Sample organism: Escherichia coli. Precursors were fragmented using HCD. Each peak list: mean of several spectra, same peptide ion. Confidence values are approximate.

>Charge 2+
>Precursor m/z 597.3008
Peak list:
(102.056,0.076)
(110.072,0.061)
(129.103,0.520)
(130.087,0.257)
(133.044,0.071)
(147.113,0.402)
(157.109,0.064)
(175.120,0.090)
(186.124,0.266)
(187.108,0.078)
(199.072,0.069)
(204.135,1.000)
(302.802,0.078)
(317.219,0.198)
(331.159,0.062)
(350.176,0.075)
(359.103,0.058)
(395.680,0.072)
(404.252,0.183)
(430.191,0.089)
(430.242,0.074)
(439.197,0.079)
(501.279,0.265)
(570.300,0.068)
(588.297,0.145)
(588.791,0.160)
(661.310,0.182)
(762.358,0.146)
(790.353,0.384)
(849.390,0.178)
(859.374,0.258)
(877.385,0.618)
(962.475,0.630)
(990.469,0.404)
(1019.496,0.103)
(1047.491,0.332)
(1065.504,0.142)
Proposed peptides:
  RTTAAC[Carbamidomethyl]ESLGK, probability 0.99
Modified residues: carbamidomethylation on C6; Monoisotopic mass: 1192.5870 Da; Order taken from the database: R1-A4
What each peak is: 204.135 is y(2); 962.475 is a(9); 877.385 is b(8); 129.103 is y(1)-H2O; 990.469 is b(9); 147.113 is y(1); 790.353 is b(7); 1047.491 is b(10); 186.124 is y(2)-H2O; 501.279 is b(5); 859.374 is b(8)-H2O; 130.087 is y(1)-NH3; 317.219 is y(3); 404.252 is y(4); 661.310 is b(6); 849.390 is a(8); 588.791 is precursor-NH3++; 762.358 is a(7); 588.297 is precursor-H2O++; 1019.496 is a(10); 430.191 is b(8)-H2O++; 439.197 is b(8)++; 187.108 is y(2)-NH3; 102.056 is imm(E); 430.242 is b(4); 395.680 is b(7)++; 133.044 is imm(C(cam)); 331.159 is b(6)++